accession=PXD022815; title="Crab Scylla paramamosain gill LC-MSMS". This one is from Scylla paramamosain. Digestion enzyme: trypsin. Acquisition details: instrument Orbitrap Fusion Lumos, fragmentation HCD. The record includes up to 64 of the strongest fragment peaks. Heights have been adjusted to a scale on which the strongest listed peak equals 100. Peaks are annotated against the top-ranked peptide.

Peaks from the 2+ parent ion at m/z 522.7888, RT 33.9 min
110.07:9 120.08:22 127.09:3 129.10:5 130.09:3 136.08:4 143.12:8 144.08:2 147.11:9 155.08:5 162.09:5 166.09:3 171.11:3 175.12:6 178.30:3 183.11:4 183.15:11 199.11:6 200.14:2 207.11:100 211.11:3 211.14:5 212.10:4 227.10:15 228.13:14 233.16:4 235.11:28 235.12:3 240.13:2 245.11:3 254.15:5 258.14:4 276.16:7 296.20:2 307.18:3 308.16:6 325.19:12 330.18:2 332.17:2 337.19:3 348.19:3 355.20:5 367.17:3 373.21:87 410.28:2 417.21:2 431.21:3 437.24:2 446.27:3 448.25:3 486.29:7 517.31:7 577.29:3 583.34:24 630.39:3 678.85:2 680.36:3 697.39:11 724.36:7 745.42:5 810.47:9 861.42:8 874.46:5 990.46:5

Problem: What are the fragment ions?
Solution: y1 at 147.11 | y2 at 276.16 | y3 at 373.21 | y4 at 486.29 | y5 at 583.34 | y6 at 697.39 | y7 at 810.47 | b2 at 235.11 | b3 at 348.19 | y1-H2O at 129.10 | y1-NH3 at 130.09 | y2-H2O at 258.14 | y3-H2O at 355.20 | y6-NH3 at 680.36 | b3-H2O at 330.18 | a2 at 207.11 | internal-PL-CO at 183.15 | internal-PE-CO at 199.11 | internal-LN-CO at 200.14 | internal-PL at 211.14 | internal-NP at 212.10 | internal-PE at 227.10 | internal-LN at 228.13 | internal-LNP at 325.19 | internal-PLPE at 437.24 | immonium F at 120.08

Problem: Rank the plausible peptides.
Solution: SFLNPLPEK (firm, 99%)

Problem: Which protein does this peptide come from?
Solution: Transglutaminase-like domain-containing protein (O3P69_012822, A0AAW0TQQ7), residues 769 to 777 (other genes whose proteins hold it: 1).

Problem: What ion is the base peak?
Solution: m/z 207.11: a2, the first 2 residues (SF), charge 1+, minus CO.

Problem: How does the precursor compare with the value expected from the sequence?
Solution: m/z (calc) = 522.7898; error = -2.0 ppm.

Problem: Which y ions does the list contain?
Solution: y1, y2, y3, y4, y5, y6 and y7.